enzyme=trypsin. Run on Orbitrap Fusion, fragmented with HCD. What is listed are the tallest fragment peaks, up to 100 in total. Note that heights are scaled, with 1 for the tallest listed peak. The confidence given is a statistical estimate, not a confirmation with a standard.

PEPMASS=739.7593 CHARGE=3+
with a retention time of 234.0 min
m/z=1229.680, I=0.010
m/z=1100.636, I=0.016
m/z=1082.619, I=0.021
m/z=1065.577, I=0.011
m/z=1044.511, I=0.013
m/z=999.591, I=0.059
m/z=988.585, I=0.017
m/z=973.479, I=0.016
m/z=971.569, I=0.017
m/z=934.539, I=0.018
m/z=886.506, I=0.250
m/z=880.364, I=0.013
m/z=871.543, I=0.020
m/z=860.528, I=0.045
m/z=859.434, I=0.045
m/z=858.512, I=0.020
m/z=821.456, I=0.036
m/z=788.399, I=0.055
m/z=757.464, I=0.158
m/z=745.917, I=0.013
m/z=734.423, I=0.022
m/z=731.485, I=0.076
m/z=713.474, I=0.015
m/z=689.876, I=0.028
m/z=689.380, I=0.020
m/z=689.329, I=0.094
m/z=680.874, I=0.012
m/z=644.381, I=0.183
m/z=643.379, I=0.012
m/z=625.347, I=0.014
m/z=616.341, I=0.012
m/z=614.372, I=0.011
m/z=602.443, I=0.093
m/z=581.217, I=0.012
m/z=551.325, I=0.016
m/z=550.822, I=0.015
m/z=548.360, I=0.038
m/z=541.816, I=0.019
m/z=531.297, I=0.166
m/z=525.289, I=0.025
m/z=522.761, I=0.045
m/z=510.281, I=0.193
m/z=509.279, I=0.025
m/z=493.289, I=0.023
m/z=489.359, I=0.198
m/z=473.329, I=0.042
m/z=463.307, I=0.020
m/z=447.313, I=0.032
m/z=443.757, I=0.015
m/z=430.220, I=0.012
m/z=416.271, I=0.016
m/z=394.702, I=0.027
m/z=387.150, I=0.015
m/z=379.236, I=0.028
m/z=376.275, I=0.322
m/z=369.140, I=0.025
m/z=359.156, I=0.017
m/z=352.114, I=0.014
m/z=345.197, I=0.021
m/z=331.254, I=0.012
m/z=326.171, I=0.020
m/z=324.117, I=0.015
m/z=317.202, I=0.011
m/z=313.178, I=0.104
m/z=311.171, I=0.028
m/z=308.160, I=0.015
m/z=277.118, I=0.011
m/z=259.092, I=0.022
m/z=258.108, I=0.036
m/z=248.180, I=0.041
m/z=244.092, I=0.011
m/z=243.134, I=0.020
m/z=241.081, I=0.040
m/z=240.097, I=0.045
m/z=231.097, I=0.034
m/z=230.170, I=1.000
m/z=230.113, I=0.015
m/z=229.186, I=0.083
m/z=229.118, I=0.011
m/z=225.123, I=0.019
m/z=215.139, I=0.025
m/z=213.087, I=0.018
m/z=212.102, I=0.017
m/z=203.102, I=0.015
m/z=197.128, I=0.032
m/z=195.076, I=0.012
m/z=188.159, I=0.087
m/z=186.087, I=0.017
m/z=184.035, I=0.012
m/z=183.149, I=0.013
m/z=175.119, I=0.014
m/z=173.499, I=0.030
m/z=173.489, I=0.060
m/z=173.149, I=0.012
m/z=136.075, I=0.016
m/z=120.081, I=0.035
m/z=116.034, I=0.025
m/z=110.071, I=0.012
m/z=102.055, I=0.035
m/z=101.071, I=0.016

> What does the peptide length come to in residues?
It contains 15 residues.

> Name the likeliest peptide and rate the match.
1) (+229.16)-SVDILELTEQEELLK(+229.16), 0.99

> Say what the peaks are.
101.07 = imm Q; 102.06 = imm E; 230.17 = tag ion; 317.20 = b1; 359.16 = int. TEQ; 369.14 = int. EQE-H2O; 376.28 = y1; 387.15 = int. EQE; 416.27 = b2; 489.36 = y2; 531.30 = b3; 602.44 = y3; 644.38 = b4; 713.47 = y4-H2O; 731.49 = y4; 757.46 = b5; 858.51 = a6; 860.53 = y5; 886.51 = b6; 988.59 = y6; 999.59 = b7; 1082.62 = b8-H2O; 1100.64 = b8; 1229.68 = b9
Likely co-fragmented peptide: (+229.16)-AEGSDVANAVLDGADC(+57.02)IMLSGETAK(+229.16) (4+, m/z 738.87): 447.31 = y2; 548.36 = y3; 689.33 = b5; 734.42 = y5; 788.40 = b6; 821.46 = y6; 859.43 = b7; 934.54 = y7; 973.48 = b8; 1044.51 = b9; 1065.58 = y8